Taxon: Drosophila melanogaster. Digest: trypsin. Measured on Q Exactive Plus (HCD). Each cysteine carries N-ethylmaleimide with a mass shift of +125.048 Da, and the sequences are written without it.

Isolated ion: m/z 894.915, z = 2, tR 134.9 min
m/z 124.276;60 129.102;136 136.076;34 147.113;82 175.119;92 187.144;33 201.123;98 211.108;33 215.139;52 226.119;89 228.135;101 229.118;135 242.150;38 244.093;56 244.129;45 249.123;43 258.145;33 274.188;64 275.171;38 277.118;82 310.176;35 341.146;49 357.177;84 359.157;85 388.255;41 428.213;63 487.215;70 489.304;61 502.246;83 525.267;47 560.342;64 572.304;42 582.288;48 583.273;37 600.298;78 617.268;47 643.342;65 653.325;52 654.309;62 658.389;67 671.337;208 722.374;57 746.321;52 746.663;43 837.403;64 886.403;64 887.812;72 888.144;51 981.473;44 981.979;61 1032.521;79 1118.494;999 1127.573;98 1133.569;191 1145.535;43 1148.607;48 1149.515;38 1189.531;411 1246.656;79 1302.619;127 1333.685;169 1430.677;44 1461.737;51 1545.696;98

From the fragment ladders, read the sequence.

A neutral mass of 1787.815 Da follows from the precursor at m/z 894.915 with charge 2+.

We read the y series from the C-terminus, starting from water plus a proton (19.018):
y1 175.119: +156.101 = R
y2 274.188: +99.069 = V
y3 502.246: +228.058 = C(+125.05)
y4 617.268: +115.022 = D
y5 746.321: +129.053 = E
y ion 1118.494: +372.173 = perhaps W + W
y ion 1189.531: +71.037 = A
y ion 1302.619: +113.088 = L/I
y ion 1430.677: +128.058 = Q
y ion 1545.696: +115.019 = D
The last y ion falls 243.13 short of MH+, which corresponds to possibly D + K, or R + S

b ions: N-terminus first, starting mass one proton (1.007):
b2 244.129: +243.122 = possibly D + K, or R + S
b3 359.157: +115.028 = D
b4 487.215: +128.058 = Q
b5 600.298: +113.083 = L/I
b6 671.337: +71.039 = A

Combined: <243.122>DQLA<372.173>EDCVR. These steps give only the mass of each gap. Read L as L or I.

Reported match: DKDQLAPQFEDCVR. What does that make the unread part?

Gap 243.122 -> DK (243.122)
Gap 372.173 -> PQF (372.180)
Whole peptide: calculated 1787.815 Da, measured 1787.815.

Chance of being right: 99%
What each peak is: 175.119: y1, 226.119: b2-H2O, 242.150: int. QL, 244.093: int. DQ, 244.129: b2, 249.123: int. FE-CO, 274.188: y2, 277.118: int. FE, 341.146: b3-H2O, 357.177: int. DQL, 359.157: b3, 428.213: int. DQLA, 487.215: b4, 502.246: y3, 572.304: a5, 582.288: b5-H2O, 583.273: b5-NH3, 600.298: b5, 617.268: y4, 643.342: a6, 653.325: b6-H2O, 654.309: b6-NH3, 671.337: b6, 746.321: y5, 837.403: y13^2, 886.403: prec-NH3^2, 1118.494: y8, 1189.531: y9, 1302.619: y10, 1430.677: y11, 1545.696: y12